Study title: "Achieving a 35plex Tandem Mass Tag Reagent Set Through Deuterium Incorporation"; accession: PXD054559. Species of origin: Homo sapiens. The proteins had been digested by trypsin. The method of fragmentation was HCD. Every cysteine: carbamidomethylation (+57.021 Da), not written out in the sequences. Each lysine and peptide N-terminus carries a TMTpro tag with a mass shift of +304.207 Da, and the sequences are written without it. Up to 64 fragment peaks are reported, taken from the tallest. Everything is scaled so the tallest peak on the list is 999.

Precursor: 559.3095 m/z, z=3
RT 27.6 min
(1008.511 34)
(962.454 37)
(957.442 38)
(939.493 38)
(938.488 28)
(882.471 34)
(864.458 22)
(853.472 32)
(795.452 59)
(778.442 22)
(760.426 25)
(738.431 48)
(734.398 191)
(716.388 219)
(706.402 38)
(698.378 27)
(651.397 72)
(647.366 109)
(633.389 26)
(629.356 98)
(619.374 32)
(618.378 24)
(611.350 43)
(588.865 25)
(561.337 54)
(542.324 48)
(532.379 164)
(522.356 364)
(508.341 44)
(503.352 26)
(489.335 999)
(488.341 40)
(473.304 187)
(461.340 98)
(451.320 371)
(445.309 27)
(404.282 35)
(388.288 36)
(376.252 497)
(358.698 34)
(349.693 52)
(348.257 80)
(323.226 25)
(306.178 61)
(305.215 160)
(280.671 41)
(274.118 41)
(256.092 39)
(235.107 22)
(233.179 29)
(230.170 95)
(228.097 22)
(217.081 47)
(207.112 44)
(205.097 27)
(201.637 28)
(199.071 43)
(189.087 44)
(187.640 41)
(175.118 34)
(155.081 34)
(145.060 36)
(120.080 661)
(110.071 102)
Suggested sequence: PASSSFGSEAK
ID confidence: 0.98
Elemental formula: C61[13C]14H120N14[15N]4O24 | Calculated mass: 1674.9074 Da | Error: -0.4 ppm | Explained intensity: 49% | Bond coverage: 8 of 10 | Protein's organism: Homo sapiens | Precursor neutral mass: 1674.907 Da | Order taken from the database: P1-A2
Annotated peaks: 120.080 is imm(F), 145.060 is int(GS), 189.087 is int(SE-28), 199.071 is int(SE-18), 205.097 is int(FG), 207.112 is int(SF-28), 217.081 is int(SE), 235.107 is int(SF), 305.215 is intact tag, 445.309 is a2, 451.320 is y1, 473.304 is b2, 522.356 is y2, 542.324 is b3-18, 619.374 is a4, 629.356 is b4-18, 633.389 is y3-18, 647.366 is b4, 651.397 is y3, 706.402 is a5, 716.388 is b5-18, 734.398 is b5, 738.431 is y4, 795.452 is y5, 938.488 is b7